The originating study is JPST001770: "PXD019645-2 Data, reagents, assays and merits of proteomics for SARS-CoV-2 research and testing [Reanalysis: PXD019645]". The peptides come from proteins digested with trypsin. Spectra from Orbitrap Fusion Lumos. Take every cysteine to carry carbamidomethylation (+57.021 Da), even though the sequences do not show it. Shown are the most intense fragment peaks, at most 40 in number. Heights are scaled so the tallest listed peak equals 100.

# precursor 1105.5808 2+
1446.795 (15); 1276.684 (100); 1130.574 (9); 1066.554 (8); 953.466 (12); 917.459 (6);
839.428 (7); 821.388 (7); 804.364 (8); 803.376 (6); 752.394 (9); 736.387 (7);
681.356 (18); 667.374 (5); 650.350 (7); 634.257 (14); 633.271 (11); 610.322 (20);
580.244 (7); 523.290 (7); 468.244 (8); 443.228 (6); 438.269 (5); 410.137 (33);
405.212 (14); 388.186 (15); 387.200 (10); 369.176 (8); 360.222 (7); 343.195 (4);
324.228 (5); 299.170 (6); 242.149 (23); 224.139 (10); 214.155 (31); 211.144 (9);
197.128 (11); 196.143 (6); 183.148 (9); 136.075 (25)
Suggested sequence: QIYMDLGIPILNSAASYNVK [almost certain]
Monoisotopic mass: 2209.1453 Da
Precursor mass error: +0.8 ppm
Intensity explained: 85%
Backbone bonds with an ion: 13 of 19
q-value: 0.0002
Residues whose order the peaks leave open: Q1-I2, M4-L6, P9-I10, N18-K20
Annotated peaks: {"1276.684": "y12", "410.137": "int(YMD)", "214.155": "a2", "136.075": "imm Y", "242.149": "b2", "610.322": "y5", "681.356": "y6", "1446.795": "y14", "388.186": "b3-NH3", "634.257": "b5-NH3", "405.212": "b3", "953.466": "y9", "633.271": "b5-H2O", "387.200": "b3-H2O", "224.139": "b2-H2O", "752.394": "y7", "183.148": "int(IP-CO)", "211.144": "int(IP)", "804.364": "b7-NH3", "1066.554": "y10", "523.290": "y4", "839.428": "y8", "360.222": "y3", "821.388": "b7", "917.459": "b8-NH3", "803.376": "b7-H2O", "324.228": "int(IPI)", "438.269": "int(PILN)", "343.195": "y3-NH3"}